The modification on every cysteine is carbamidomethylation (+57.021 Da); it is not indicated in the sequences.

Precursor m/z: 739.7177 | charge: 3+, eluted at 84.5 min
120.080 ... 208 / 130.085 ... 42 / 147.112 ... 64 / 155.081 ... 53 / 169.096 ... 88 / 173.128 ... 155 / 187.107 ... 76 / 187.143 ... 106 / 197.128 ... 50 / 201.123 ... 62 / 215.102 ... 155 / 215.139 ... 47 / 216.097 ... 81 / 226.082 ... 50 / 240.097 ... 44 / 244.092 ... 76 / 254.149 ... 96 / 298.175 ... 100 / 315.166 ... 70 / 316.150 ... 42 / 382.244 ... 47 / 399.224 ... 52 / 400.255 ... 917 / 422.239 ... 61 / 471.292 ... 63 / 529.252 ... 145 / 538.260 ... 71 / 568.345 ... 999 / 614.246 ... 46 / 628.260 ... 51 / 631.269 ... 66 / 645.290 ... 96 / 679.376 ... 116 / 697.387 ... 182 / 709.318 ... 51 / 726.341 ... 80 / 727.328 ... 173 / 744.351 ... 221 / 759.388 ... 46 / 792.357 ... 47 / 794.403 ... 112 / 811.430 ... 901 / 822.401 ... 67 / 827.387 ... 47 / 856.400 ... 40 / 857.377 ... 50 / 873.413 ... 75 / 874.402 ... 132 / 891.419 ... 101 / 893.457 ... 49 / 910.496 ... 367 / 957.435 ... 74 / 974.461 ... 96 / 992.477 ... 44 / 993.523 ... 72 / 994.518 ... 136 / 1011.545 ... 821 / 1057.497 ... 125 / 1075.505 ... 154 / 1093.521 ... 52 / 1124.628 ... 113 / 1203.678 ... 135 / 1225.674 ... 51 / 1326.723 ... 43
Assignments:
m/z 147.112: y1+ +K
m/z 400.255: y4+ +PGV
m/z 471.292: y5+ +A
m/z 568.345: y6+ +P
m/z 697.387: y7+ +E
m/z 811.430: y8+ +N
m/z 910.496: y9+ +V
m/z 1011.545: y10+ +T
m/z 1124.628: y11+ +I
m/z 1225.674: y12+ +T
m/z 1326.723: y13+ +T
m/z 215.102: b2+ +VD
m/z 316.150: b3+ +T
m/z 631.269: b6+ +NSN
m/z 744.351: b7+ +L
m/z 891.419: b8+ +F
m/z 1093.521: b10+ +TT
m/z 130.085: y1-NH3+
m/z 382.244: y4-H2O+
m/z 679.376: y7-H2O+
m/z 794.403: y8-NH3+
m/z 994.518: y10-NH3+
m/z 614.246: b6-NH3+
m/z 726.341: b7-H2O+
m/z 727.328: b7-NH3+
m/z 873.413: b8-H2O+
m/z 974.461: b9-H2O+
m/z 1075.505: b10-H2O+
m/z 187.107: a2+
m/z 155.081: internal PG
m/z 169.096: internal PA
m/z 173.128: internal TV-CO
m/z 187.143: internal TI-CO
m/z 197.128: internal TI-H2O
m/z 201.123: internal TV
m/z 215.139: internal TI
m/z 216.097: internal TN
m/z 226.082: internal NE-H2O
m/z 244.092: internal NE
m/z 254.149: internal PGV
m/z 315.166: internal SNL
m/z 422.239: internal PAPGV
m/z 120.080: F immonium
Potential peptides: {"VDTNSNLFTTITVNEPAPGVK": "99%"}
Modified residues: none
Theoretical neutral mass: 2216.1325 Da
Precursor mass error: -0.5 ppm
Intensity explained: 83%
Bond coverage: 15 of 20
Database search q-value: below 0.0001
Source protein: Outer plastidial membrane protein porin (POR1, P42054)

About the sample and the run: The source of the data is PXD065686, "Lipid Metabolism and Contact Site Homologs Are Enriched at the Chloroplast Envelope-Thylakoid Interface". Sample origin: Lathyrus oleraceus. Pea chloroplasts were lysed, and membranes were separated on discontinuous then continuous sucrose gradients. Fractions were TCA-precipitated, gel-loaded and digested in-gel with trypsin. Peptides were run by nano-LC-MS/MS on a CSH C18 column with an Orbitrap Eclipse and searched with Mascot. Sample conditions: material: chloroplast membrane fraction; extract: sucrose gradient membrane fraction, in-gel tryptic digest. Cleaved with trypsin. Spectra were acquired on Orbitrap Eclipse.